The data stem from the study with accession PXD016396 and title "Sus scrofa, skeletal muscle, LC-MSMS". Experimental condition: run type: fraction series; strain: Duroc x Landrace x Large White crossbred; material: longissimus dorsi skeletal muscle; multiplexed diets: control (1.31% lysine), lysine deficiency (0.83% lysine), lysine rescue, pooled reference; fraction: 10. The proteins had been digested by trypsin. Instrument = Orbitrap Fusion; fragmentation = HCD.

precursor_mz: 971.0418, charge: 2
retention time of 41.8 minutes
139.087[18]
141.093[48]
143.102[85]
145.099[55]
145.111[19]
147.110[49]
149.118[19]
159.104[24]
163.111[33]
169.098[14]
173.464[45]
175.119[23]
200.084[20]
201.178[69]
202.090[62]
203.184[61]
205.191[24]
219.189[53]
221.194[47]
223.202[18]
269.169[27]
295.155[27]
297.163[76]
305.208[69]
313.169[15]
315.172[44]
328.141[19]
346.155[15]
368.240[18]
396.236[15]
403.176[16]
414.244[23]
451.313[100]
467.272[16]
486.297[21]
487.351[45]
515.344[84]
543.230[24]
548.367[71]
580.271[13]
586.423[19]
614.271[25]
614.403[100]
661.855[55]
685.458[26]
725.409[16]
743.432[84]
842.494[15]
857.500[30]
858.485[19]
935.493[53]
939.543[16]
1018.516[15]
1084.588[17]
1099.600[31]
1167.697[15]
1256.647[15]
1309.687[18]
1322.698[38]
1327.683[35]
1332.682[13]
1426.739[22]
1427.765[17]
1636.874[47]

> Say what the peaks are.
{"y(1) +K[iTRAQ8plex]": 451.313, "y(3) +EY": 743.432, "y(4) +V": 842.494, "y(6) +QN": 1084.588, "y(8) +GD": 1256.647, "y(9) +A": 1327.683, "y(10) +V": 1426.739, "b(2) +[iTRAQ8plex]-PI": 515.344, "b(4) +VA": 685.458, "b(6) +GD": 857.500, "b(8) +QN": 1099.600, "y(3)-H2O": 725.409, "b(10)-H2O": 1309.687, "a(2)": 487.351, "a(3)": 586.423}

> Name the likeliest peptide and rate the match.
#1 [iTRAQ8plex]-PIVAGDQNVEYK[iTRAQ8plex] [0.99]

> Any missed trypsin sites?
None were missed.

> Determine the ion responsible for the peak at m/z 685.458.
The peak at m/z 685.458 is assigned to b(4), which represents the first 4 residues (PIVA), charge 1+.

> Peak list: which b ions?
b2, b4, b6 and b8.